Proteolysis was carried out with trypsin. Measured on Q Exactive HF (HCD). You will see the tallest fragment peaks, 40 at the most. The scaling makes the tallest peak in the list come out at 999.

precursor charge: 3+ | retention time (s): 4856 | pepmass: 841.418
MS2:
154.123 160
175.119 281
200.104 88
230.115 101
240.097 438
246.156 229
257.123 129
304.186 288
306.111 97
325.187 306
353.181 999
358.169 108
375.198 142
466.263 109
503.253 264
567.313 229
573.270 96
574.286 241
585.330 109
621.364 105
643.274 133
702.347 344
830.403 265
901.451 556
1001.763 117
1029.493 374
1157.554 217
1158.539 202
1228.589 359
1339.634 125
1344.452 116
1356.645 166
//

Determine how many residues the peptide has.
22 residues.

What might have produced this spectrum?
#1 [-17.0265]-QQLLTQQQSQQAQQAQQAQEAR [0.99]

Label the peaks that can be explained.
353.181 (b3) | 901.451 (y8) | 240.097 (b2) | 1029.493 (y9) | 1228.589 (y11) | 702.347 (y6) | 325.187 (a3) | 175.119 (y1) | 830.403 (y7) | 503.253 (y4) | 574.286 (y5) | 246.156 (y2) | 567.313 (b5) | 1157.554 (y10) | 1356.645 (y12) | 375.198 (y3) | 257.123 (internal QQ) | 1339.634 (y12-17) | 466.263 (b4) | 358.169 (y3-17) | 200.104 (internal QA)

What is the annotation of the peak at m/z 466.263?
The ion b4 accounts for m/z 466.263: the first 4 residues (QQLL), charge 1+.

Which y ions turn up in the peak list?
y1, y2, y3, y4, y5, y6, y7, y8, y9, y10, y11 and y12.

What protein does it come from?
Protein kinase domain-containing protein (CHLRE_01g036900v5, A0A2K3E743), residues 668 to 689.

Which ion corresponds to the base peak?
Peak m/z 353.181 -> b3: the first 3 residues (QQL), charge 1+.